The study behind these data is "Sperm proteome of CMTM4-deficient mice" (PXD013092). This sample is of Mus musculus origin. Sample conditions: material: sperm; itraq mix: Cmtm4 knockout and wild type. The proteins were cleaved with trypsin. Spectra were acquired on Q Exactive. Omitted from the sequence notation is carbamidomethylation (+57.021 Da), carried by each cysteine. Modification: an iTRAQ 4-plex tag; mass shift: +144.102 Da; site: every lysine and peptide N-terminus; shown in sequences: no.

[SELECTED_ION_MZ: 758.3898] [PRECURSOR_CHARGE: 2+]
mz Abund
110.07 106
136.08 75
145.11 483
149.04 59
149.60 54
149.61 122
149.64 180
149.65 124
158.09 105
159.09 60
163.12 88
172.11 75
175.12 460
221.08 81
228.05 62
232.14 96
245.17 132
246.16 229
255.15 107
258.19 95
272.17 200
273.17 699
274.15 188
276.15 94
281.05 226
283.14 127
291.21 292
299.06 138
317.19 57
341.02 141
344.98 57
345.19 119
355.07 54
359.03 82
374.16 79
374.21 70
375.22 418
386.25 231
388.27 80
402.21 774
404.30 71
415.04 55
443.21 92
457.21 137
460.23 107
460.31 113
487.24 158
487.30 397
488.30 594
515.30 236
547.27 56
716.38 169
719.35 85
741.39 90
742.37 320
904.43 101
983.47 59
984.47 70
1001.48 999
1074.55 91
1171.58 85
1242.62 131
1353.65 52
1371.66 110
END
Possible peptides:
#1 EAGLPGQATSPMGR 0.99
Modified residues: only the fixed ones
Precursor mass error: +1.1 ppm
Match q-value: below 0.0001
From protein: Atypical kinase COQ8A, mitochondrial (Coq8a, Q60936)
Protein positions: 124-137
Organism: Mus musculus
Order not shown by the fragments: G6-Q7, A8-T9, P11-M12
Fragment matches: y10 at 1001.48, b3 at 402.21, cleaved tag at 145.11, y1 at 175.12, a4 at 487.30, b4 at 515.30, a1 at 246.16, b1 at 274.15, y13 at 1242.62, int. PGQ at 283.14, b2 at 345.19, y4 at 460.23, y1-NH3 at 158.09, y9 at 904.43, y2 at 232.14, y4-NH3 at 443.21, y12 at 1171.58, y7 at 719.35, a3 at 374.21, y10-NH3 at 984.47, y10-H2O at 983.47, a2 at 317.19, y5 at 547.27